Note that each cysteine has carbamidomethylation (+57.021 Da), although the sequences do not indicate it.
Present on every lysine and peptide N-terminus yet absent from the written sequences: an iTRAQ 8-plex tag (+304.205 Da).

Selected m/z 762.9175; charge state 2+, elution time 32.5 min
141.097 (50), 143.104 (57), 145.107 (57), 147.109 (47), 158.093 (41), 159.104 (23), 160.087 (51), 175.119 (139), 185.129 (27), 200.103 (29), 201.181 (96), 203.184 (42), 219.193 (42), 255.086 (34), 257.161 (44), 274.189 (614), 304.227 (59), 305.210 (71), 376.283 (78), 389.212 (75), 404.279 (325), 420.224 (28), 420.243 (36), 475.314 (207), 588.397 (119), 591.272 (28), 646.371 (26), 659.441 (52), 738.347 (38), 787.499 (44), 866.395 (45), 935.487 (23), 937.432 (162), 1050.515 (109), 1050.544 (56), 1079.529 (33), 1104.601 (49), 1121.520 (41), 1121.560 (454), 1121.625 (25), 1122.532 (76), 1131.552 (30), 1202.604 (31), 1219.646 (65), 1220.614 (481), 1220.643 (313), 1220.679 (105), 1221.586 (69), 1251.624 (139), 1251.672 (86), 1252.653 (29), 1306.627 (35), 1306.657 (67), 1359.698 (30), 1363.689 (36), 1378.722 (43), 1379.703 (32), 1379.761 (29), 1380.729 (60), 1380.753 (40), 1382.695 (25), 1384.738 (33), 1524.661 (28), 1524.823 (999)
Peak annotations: y1 (175.12), y2 (274.19), y3 (389.21), y5 (591.27), y6 (738.35), y7 (866.40), y8 (937.43), y9 (1050.52), y10 (1121.56), b1 (404.28), b2 (475.31), b3 (588.40), b4 (659.44), b5 (787.50), b9 (1251.67), y1-NH3 (158.09), y2-NH3 (257.16), a1 (376.28), precursor (1524.82), int(AI) (185.13), int(AQ) (200.10), tag ion (305.21)
Peptide call: VAIAQFSDDVR
Confidence: confident
Mass error: -3.0 ppm; Cleavages seen: 9 of 10; Protein's organism: Mus musculus; Neutral mass: 1523.820 Da; Order taken from the database: S7-D8

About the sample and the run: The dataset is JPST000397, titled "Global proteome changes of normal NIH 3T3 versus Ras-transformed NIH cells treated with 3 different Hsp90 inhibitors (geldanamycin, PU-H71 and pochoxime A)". The sample was sourced from Mus musculus. Sample conditions: material: cultured fibroblast cells; time: 24 h treatment; medium: DMEM with 10% fetal bovine serum; mixed in run: normal NIH-3T3 and Ras-transformed NIH-3T3 cells treated with vehicle (DMSO), geldanamycin, PU-H71 or pochoxime A. Digestion protease: trypsin. MS/MS acquired on TripleTOF 5600.